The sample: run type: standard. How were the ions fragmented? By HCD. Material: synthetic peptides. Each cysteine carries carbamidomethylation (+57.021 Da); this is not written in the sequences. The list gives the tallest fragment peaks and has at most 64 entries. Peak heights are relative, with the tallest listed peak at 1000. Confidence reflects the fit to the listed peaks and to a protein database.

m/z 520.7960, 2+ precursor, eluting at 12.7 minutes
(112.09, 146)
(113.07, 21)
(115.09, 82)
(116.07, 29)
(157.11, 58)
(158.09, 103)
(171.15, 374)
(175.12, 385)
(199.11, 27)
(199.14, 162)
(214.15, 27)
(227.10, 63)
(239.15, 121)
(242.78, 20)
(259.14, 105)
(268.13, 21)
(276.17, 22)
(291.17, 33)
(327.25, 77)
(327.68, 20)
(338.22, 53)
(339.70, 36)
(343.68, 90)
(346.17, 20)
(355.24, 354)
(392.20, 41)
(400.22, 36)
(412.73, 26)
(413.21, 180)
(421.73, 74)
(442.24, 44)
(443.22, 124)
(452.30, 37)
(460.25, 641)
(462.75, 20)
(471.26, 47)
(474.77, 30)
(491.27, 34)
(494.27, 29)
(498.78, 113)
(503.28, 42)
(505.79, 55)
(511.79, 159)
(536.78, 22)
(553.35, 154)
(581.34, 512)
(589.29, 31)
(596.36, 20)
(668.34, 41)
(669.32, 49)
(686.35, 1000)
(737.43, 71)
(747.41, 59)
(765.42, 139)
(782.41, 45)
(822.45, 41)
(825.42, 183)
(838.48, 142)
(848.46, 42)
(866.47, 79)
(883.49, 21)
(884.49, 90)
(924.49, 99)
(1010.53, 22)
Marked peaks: imm(R-NH3) (112.09), y1-H2O (157.11), y1-NH3 (158.09), a2 (171.15), y1 (175.12), int(PE-CO) (199.11), b2 (199.14), int(PE) (227.10), y2-NH3 (259.14), y2 (276.17), b5 2+ (291.17), a3 (327.25), b3-NH3 (338.22), b6 2+ (339.70), y6 2+ (343.68), y3-NH3 (346.17), b3 (355.24), y7-NH3 2+ (413.21), y7 2+ (421.73), y4-H2O (442.24), y4-NH3 (443.22), b4 (452.30), y4 (460.25), y8-NH3 2+ (462.75), y8 2+ (471.26), p-H2O 2+ (511.79), a5 (553.35), b5 (581.34), y5 (589.29), y6-H2O (668.34), y6-NH3 (669.32), y6 (686.35), a7 (737.43), b7-H2O (747.41), b7 (765.42), y7-NH3 (825.42), a8 (838.48), b8-H2O (848.46), b8 (866.47), y8-NH3 (924.49)
Rank 1: VVRPEPSTR (confidence 99%)
Mods: none | Elemental formula: C44H77N15O14 | Calculated mass: 1039.5774 Da | Error: +0.0 ppm | Explained intensity: 86% | Measured neutral mass: 1039.577 Da | Order not fixed by the main ion series: none